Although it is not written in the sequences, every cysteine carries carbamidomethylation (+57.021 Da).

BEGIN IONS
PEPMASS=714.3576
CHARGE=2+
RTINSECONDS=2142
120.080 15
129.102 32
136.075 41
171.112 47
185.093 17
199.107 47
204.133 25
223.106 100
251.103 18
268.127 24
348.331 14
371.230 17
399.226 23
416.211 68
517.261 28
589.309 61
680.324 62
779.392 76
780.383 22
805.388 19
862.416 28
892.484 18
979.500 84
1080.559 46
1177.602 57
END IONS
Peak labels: 204.13 -> y2, 416.21 -> y4, 517.26 -> y5, 680.32 -> y6, 779.39 -> y7, 892.48 -> y8, 979.50 -> y9, 1080.56 -> y10, 1177.60 -> y11, 589.31 -> y11²⁺, 251.10 -> b2, 129.10 -> y1-H2O, 223.11 -> a2, 171.11 -> int. PT-CO, 199.11 -> int. PT, 399.23 -> int. PTSI, 136.08 -> immonium Y
Call: SYPTSIVYTPDGK
ID confidence: almost certain
Could also be: none
Theoretical neutral mass: 1426.6980 Da; Error: +1.8 ppm; Explained intensity: 84%; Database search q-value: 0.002; Organism: Caenorhabditis elegans; Measured neutral mass: 1426.701 Da

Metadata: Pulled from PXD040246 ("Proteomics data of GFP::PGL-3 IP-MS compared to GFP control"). Sample species: Caenorhabditis elegans. Conditions of this sample: material: embryos; treatment: heat stress (26 °C); extract: GFP-Trap immunoprecipitation. Enzyme used for proteolysis: trypsin. Instrument used: Orbitrap Exploris 480. Fragmentation used: HCD.